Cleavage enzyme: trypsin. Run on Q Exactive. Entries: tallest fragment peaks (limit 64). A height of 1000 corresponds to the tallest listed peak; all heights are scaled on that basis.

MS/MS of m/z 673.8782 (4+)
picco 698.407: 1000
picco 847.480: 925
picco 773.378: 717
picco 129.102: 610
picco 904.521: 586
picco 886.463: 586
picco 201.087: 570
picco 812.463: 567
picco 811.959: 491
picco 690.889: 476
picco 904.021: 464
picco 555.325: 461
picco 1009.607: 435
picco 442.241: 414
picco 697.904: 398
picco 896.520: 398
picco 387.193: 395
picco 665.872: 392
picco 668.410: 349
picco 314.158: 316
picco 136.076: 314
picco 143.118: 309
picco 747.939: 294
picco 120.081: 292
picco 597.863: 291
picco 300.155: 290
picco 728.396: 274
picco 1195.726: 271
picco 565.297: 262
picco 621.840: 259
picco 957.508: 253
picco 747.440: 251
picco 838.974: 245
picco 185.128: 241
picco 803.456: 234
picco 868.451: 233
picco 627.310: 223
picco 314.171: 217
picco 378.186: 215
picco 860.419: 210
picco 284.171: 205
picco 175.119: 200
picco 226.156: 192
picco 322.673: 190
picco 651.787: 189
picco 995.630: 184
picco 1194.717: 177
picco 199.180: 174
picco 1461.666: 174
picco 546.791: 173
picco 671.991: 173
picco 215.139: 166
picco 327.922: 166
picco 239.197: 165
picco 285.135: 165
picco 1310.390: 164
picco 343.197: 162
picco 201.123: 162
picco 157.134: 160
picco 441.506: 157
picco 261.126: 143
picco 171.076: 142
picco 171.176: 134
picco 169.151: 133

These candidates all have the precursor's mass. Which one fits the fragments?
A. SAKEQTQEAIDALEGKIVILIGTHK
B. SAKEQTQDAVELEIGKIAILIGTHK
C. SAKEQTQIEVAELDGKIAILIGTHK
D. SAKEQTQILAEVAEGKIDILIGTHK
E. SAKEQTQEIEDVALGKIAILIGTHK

Candidate D: SAKEQTQILAEVAEGKIDILIGTHK. Matched b and y ions stand at 6 for A, 6 for B, 8 for C, 16 for D and 6 for E.

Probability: 99%
Marked peaks:
y16++	847.48
b7	773.38
y1-H2O	129.10
y17++ isotope	904.52
b8	886.46
AE internal	201.09
y15++ isotope	812.46
y15++	811.96
y17++	904.02
y5	555.33
y9	1009.61
y4	442.24
y13++	697.90
y8	896.52
b7++	387.19
y6	668.41
b6-H2O++	314.16
y14++ isotope	747.94
y11++	597.86
AEV internal	300.16
y14++	747.44
LA internal	185.13
b8-H2O	868.45
b6-H2O	627.31
LAE internal	314.17
b7-H2O++	378.19
y2	284.17
y11	1194.72
TQI internal	343.20
LA-CO internal	157.13